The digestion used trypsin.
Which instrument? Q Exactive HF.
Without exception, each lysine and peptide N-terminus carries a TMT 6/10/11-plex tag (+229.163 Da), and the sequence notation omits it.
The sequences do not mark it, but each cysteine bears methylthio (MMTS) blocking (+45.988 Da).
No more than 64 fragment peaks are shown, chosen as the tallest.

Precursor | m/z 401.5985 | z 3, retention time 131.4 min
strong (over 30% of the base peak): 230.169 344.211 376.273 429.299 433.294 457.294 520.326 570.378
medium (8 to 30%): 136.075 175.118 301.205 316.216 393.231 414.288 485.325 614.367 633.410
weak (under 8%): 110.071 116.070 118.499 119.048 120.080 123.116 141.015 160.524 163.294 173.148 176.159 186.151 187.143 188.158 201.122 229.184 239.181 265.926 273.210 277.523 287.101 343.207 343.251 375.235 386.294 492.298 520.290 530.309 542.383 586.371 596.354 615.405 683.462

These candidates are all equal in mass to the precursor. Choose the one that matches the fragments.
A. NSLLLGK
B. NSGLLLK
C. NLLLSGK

It's C: NLLLSGK. The b and y ions that match come to 3 for A, 2 for B and 8 for C.

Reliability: 95%
Identified fragments:
| m/z | ion |
|---|---|
| 344.21 | b1 |
| 457.29 | b2 |
| 230.17 | intact tag |
| 520.33 | y3 |
| 570.38 | b3 |
| 433.29 | y2 |
| 429.30 | a2 |
| 376.27 | y1 |
| 316.22 | a1 |
| 633.41 | y4 |
| 683.46 | b4 |
| 542.38 | a3 |
| 615.41 | y4-H2O |
| 201.12 | int(LS) |